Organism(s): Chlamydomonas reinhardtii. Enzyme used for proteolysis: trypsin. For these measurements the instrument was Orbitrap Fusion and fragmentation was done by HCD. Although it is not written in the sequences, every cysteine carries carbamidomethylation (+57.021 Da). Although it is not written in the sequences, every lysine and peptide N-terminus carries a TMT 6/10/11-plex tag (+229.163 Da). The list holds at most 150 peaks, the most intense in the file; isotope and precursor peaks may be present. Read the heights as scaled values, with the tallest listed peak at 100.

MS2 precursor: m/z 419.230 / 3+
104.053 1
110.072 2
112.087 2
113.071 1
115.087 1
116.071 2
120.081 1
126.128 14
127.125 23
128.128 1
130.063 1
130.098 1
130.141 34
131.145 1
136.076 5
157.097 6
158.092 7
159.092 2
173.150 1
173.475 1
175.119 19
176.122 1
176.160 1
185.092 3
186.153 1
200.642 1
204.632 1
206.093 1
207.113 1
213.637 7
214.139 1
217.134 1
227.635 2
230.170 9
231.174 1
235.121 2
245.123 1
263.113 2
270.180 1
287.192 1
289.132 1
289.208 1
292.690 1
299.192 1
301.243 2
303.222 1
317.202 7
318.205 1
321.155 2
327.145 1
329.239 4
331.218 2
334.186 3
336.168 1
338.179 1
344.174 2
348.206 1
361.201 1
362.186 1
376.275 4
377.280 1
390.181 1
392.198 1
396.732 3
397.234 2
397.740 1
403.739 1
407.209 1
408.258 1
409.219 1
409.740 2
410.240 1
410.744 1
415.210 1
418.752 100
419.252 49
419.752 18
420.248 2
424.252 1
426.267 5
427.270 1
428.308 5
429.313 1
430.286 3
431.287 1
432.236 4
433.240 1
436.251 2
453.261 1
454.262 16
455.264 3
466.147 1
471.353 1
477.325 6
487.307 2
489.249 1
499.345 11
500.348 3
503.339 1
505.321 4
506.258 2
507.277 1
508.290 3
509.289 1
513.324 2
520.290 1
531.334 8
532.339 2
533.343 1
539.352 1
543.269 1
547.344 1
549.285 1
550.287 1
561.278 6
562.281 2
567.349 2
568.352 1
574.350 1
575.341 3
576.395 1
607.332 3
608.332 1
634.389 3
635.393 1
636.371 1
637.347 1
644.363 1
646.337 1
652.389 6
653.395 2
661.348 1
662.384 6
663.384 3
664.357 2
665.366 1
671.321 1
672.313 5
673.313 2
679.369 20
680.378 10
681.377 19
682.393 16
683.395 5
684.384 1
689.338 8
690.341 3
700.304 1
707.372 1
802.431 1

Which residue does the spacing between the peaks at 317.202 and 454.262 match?
The spacing of 137.060 matches histidine (H), whose residue mass is 137.059.

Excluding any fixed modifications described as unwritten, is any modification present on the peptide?
No modification to report.

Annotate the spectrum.
  110.072 Imm-H
  112.087 Imm-R-NH3
  126.128 reporter ion
  127.125 reporter ion
  128.128 reporter ion
  130.141 reporter ion
  131.145 reporter ion
  158.092 y1-NH3
  159.092 Imm-W
  175.119 y1
  176.122 y1 iso1
  227.635 b2^2+
  230.170 intact tag
  231.174 intact tag iso1
  289.208 a1
  317.202 b1
  318.205 b1 iso1
  336.168 y5-H2O^2+
  344.174 y2-NH3
  348.206 b4^2+
  361.201 y2
  415.210 y3-NH3
  426.267 a2
  427.270 a2 iso1
  432.236 y3
  433.240 y3 iso1
  436.251 b2-H2O
  454.262 b2
  455.264 b2 iso1
  539.352 a3
  543.269 y4-H2O
  561.278 y4
  562.281 y4 iso1
  567.349 b3
  568.352 b3 iso1
  671.321 y5-H2O
  672.313 y5-NH3
  673.313 y5-NH3 iso1
  689.338 y5
  690.341 y5 iso1

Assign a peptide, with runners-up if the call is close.
SHIQEAWR
Assignment confidence: almost certain